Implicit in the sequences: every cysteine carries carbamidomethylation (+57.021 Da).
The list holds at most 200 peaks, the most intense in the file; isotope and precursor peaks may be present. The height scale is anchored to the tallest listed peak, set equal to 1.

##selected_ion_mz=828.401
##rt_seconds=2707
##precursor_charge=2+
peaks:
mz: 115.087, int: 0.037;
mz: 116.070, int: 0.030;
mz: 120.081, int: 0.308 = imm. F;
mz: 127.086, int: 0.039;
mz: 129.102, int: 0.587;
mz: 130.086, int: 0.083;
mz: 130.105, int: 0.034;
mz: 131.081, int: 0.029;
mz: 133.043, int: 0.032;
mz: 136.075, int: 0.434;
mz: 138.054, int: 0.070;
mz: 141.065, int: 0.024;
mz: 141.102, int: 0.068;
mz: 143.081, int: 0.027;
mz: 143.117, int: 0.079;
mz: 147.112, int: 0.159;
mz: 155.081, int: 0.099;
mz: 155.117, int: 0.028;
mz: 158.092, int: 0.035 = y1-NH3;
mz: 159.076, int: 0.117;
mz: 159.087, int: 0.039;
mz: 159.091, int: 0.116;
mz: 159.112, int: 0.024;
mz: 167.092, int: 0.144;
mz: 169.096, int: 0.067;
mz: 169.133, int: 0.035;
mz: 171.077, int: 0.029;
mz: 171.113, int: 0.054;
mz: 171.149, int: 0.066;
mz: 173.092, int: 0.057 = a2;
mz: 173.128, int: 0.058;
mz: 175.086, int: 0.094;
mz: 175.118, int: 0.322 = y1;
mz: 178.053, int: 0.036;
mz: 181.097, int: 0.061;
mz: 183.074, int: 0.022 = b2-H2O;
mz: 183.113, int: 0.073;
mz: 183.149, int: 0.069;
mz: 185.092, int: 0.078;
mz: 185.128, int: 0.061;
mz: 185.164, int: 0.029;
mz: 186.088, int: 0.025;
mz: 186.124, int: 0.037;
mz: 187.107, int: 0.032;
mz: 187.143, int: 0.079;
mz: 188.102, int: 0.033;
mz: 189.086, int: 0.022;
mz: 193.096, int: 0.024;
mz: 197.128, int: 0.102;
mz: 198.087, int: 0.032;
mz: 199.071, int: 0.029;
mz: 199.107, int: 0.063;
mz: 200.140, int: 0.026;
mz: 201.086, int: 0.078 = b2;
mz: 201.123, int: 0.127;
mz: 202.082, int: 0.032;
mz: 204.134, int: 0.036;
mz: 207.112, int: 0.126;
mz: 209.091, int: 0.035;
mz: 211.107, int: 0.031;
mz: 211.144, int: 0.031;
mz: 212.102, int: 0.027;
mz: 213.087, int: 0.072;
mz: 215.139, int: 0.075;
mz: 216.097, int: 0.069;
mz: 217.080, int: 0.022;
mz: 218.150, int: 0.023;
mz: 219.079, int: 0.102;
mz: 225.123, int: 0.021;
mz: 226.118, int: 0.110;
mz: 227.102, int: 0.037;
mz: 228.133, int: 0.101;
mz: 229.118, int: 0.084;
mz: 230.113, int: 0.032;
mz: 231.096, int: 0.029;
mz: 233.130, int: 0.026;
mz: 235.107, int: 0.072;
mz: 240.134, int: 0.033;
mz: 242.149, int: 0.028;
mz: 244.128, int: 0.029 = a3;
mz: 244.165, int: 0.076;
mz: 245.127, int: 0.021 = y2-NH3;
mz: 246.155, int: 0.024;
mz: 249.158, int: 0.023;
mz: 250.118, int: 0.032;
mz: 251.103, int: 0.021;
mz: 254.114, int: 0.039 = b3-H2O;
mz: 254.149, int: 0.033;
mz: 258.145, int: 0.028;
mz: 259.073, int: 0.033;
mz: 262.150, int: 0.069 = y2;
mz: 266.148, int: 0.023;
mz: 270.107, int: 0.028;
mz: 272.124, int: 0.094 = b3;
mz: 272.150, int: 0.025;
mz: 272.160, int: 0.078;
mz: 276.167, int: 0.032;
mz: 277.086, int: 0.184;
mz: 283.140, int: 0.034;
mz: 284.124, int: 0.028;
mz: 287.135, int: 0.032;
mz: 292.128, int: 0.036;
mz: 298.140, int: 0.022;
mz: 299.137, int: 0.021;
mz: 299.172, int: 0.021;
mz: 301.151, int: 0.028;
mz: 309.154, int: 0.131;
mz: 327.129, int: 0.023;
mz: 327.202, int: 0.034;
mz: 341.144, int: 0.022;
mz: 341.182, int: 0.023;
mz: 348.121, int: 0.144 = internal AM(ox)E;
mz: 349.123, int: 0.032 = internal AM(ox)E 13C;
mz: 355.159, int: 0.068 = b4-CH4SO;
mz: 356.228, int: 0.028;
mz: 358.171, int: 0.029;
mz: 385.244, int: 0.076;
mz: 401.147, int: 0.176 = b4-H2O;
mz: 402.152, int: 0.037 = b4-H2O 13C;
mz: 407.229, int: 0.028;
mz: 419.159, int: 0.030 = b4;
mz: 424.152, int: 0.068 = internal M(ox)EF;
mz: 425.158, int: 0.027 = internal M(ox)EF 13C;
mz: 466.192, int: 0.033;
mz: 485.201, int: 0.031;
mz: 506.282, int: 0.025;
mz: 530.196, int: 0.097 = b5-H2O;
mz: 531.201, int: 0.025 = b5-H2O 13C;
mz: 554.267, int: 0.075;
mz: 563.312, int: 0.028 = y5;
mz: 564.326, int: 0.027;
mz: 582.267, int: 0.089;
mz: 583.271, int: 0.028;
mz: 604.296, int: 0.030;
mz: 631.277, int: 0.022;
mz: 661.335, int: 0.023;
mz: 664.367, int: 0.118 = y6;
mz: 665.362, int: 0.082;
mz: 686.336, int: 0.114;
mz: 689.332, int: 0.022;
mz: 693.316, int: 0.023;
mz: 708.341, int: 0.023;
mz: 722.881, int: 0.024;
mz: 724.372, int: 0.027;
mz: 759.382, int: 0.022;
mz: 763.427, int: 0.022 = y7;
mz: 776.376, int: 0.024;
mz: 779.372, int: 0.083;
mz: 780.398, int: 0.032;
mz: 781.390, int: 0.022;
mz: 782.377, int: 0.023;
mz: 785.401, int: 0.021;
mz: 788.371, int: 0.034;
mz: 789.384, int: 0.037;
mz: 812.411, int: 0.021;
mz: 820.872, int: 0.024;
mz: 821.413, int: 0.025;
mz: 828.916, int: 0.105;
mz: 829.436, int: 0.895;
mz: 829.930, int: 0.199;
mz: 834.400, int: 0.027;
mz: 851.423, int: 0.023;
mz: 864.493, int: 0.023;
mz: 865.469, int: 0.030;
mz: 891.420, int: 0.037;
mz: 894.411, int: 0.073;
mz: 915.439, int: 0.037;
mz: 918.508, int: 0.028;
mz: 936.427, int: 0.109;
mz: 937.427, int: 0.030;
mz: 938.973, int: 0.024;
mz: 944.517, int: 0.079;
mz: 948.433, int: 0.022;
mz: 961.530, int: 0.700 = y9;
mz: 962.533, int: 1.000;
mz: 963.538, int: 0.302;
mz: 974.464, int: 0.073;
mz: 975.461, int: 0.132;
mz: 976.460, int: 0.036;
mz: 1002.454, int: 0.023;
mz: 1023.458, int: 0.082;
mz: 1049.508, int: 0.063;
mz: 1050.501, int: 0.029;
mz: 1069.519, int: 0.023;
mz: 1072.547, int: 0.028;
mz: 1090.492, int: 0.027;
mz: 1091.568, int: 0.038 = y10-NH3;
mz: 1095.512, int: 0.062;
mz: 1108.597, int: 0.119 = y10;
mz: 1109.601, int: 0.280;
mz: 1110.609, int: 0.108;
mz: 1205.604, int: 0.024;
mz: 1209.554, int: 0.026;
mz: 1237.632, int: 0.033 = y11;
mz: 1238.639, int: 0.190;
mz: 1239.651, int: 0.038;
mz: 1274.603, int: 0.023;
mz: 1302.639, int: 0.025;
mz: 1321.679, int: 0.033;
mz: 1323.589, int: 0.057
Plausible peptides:
- EAAM(ox)EFPTVTSTISR: 0.99
Mods: oxidation on M4; Elemental formula: C70H114N18O26S; Explained intensity: 19%; Source protein: Transmembrane 9 superfamily member (PHATR_25752, B5Y536); Residues: 482-496; Observed mass: 1654.787 Da; Residues whose order the peaks leave open: E1-A2, P7-T8, S11-I13

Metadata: Taxon: Phaeodactylum tricornutum. Recorded for this sample: material: cells. The sample was digested using trypsin. These spectra were measured on Q Exactive Plus.